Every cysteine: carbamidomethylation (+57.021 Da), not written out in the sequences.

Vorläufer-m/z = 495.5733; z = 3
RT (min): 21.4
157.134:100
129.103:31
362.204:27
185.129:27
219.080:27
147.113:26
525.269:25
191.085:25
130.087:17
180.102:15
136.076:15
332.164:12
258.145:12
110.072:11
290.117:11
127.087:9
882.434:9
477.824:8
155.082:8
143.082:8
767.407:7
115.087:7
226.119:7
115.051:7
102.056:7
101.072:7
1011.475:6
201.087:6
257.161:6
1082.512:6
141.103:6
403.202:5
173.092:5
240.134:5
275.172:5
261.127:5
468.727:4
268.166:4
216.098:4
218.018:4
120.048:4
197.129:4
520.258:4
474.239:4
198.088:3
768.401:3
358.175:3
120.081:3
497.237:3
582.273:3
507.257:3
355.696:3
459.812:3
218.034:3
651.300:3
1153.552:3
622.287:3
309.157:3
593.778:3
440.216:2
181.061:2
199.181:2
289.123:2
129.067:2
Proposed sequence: ALM(ox)AAEDK(gg)YSQK
P(correct): 99%
Runners-up: none close
Modifications: oxidation on M3 and a diglycine remnant of ubiquitin on K8; Molecular formula: C62H101N17O23S; Calculated monoisotopic mass: 1483.6977 Da; Backbone bonds with an ion: 10 of 11; Residues whose order the peaks leave open: A1-L2
Fragment ions: y1 +K at 147.113, y2 +Q at 275.172, y3 +S at 362.204, y4 +Y at 525.269, y5 +K(gg) at 767.407, y6 +D at 882.434, y7 +E at 1011.475, y8 +A at 1082.512, y9 +A at 1153.552, b2 +AL at 185.129, b3 +M(ox) at 332.164, b4 +A at 403.202, b5 +A at 474.239, y1-18 at 129.103, y1-17 at 130.087, y2-18 at 257.161, y2-17 at 258.145, y3-17^2 at 173.092, y4-18 at 507.257, y7-18^2 at 497.237, b3-64 at 268.166, a2 at 157.134, int. AA-28 at 115.087, int. AA at 143.082, int. M(ox)A-28 at 191.085, int. SQ-18 at 198.088, int. AE at 201.087, int. SQ at 216.098, int. M(ox)A at 219.080, int. LM(ox) at 261.127, int. M(ox)AA at 290.117, int. DK(gg) at 358.175, Imm-Q at 101.072, Imm-E at 102.056, Imm-Y at 136.076

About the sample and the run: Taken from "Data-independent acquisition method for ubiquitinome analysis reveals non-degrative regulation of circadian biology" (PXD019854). The specimen is from Homo sapiens. Conditions of this sample: strain: U2OS; material: cells; treatment: MG132 (proteasome inhibitor); dose: 10 µM; time: 4 h; medium: DMEM with 10% fetal bovine serum; extract: diGly (K-ε-GG) antibody enrichment; fraction: pool P2. Proteolysis was carried out with trypsin. Acquisition details: instrument Q Exactive, fragmentation HCD.